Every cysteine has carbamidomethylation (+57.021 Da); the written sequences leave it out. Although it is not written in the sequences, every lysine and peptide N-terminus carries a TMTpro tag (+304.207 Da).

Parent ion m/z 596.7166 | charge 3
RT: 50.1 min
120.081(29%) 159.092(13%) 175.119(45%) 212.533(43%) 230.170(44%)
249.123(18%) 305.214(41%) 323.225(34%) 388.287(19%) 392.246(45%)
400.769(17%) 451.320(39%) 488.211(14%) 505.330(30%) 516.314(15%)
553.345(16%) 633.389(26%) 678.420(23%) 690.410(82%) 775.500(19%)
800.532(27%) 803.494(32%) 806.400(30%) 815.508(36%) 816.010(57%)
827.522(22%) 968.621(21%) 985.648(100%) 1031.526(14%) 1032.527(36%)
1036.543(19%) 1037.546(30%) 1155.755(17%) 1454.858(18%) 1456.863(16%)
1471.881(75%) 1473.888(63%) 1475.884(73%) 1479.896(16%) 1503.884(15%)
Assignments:
- y6, 985.65
- b4, 690.41
- b1, 392.25
- cleaved tag, 305.21
- y1, 451.32
- b5, 803.49
- b2, 505.33
- y4-NH3, 800.53
- b3, 633.39
- y6-NH3, 968.62
- a5, 775.50
- y4-NH3++, 400.77
- y8, 1155.76
Best hit: SLQGIPAPLRK
Assignment confidence: high, 99%
PTMs: only the fixed ones; Chemical formula: C69[13C]14H144N18[15N]4O20; Calculated mass: 1787.1278 Da; Precursor mass error: +0.1 ppm; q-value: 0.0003; Protein match: Rabenosyn, RAB effector (Rbsn, D3ZL11); Organism: Rattus norvegicus; Residues whose order the peaks leave open: P6-R10

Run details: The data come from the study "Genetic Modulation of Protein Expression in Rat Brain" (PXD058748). This one is from Rattus norvegicus. Conditions of this sample: material: whole brain. Protease used: trypsin. The fragmentation method was HCD, and the measurements were made on Orbitrap Fusion.